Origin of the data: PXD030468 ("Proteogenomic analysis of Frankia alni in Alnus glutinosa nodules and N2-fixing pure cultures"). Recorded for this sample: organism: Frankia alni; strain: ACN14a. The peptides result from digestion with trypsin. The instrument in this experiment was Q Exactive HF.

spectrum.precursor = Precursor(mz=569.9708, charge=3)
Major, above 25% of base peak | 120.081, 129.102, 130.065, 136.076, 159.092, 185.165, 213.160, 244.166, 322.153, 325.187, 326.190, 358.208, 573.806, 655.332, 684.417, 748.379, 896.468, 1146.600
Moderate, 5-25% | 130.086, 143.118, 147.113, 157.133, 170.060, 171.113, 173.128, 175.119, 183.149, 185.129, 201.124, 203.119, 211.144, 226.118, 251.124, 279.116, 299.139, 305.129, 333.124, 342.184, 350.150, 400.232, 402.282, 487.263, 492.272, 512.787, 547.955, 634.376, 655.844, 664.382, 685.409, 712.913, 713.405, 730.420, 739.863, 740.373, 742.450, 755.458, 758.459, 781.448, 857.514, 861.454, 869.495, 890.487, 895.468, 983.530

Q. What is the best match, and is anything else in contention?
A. LVWYYNNALGRPNK
Conf.: confident

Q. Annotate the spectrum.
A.
129.102	y_1-H2O
130.086	y_1-NH3
136.076	imm(Y)
147.113	y_1
159.092	imm(W)
185.165	a_2
213.160	b_2
358.208	y_3
492.272	y_9++
573.806	y_10++
655.332	y_11++
684.417	y_6
739.863	y_12-NH3++
748.379	y_12++
755.458	y_7
869.495	y_8
983.530	y_9
1146.600	y_10

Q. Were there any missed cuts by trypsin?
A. None were missed.